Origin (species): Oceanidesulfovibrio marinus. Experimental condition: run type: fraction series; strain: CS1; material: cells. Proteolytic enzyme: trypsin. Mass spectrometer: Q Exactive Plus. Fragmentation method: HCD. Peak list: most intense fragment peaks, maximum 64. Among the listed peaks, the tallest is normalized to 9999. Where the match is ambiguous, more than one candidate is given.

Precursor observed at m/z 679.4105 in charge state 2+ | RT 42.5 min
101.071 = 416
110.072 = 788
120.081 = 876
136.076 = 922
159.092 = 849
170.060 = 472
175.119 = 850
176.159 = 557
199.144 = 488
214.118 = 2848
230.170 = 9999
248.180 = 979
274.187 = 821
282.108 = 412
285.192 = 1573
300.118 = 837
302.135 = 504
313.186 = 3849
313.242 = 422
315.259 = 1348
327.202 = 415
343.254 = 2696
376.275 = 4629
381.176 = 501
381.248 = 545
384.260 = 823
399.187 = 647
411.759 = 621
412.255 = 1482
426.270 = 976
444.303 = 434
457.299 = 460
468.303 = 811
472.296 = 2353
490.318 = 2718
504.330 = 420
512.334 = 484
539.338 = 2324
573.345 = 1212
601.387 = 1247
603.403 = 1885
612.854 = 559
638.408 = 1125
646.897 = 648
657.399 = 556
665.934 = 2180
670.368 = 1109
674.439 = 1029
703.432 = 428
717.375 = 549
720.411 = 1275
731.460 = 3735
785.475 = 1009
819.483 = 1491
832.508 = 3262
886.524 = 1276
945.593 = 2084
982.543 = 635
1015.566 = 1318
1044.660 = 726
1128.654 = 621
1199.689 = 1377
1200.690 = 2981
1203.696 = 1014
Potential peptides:
  [TMT6plex]-LETFVYK[TMT6plex]	0.99
Molecular formula: C60[13C]8H106N10[15N]2O16 | Precursor error: +0.4 ppm | Intensity explained: 39% | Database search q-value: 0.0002 | Observed mass: 1356.806 Da | Residues whose order the peaks leave open: none
Fragment annotation:
- 120.081: imm F
- 136.076: imm Y
- 230.170: whole tag
- 315.259: a1
- 343.254: b1
- 376.275: y1
- 444.303: a2
- 472.296: b2
- 539.338: y2
- 573.345: b3
- 638.408: y3
- 720.411: b4
- 785.475: y4
- 819.483: b5
- 886.524: y5
- 982.543: b6
- 1015.566: y6